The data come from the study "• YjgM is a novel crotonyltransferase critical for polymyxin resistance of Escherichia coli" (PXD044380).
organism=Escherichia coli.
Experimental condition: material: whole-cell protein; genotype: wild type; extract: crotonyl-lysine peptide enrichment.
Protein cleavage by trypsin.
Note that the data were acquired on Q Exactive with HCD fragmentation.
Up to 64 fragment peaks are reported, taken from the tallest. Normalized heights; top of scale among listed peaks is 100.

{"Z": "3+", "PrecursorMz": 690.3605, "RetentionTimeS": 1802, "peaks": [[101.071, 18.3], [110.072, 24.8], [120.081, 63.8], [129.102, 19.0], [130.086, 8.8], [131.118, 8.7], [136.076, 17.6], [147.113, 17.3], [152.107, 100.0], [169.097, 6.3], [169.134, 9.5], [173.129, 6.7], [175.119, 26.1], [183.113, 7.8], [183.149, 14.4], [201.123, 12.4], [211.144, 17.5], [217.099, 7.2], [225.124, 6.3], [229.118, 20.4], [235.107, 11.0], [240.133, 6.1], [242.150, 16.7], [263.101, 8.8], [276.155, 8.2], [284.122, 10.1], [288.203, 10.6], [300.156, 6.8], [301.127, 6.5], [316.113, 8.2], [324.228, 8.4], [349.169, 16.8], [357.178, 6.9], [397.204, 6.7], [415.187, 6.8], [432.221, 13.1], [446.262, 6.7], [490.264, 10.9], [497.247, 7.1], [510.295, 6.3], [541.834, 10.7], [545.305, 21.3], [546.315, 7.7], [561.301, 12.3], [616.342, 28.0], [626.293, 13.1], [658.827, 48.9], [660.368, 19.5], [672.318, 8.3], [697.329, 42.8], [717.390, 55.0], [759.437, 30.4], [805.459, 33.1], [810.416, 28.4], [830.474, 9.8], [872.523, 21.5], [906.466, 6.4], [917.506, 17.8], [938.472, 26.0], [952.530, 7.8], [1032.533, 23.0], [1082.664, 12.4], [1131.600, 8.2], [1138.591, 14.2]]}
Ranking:
1) HYK(cr)EALQVDSLTAIQER [very strong, 99%]
PTMs: crotonylation on K3
Monoisotopic mass: 2068.0589 Da
Precursor error: +0.4 ppm
Matched intensity: 37%
Cleavages seen: 14 of 16
Source protein: Thymidine kinase (tdk, P23331)
Residues: 185-201
Taxon: Escherichia coli
Observed mass: 2068.060 Da
Residues the ladder does not order: H1-Y2, Q15-E16
Fragment assignments: 101.071: Q immonium, 110.072: H immonium, 136.076: Y immonium, 175.119: y1, 301.127: b2, 349.169: b5^2, 432.221: y3, 497.247: b3, 510.295: int(K(cr)EAL), 545.305: y4, 616.342: y5, 626.293: b4, 697.329: b5, 717.390: y6, 810.416: b6, 830.474: y7, 917.506: y8, 938.472: b7, 1032.533: y9, 1131.600: y10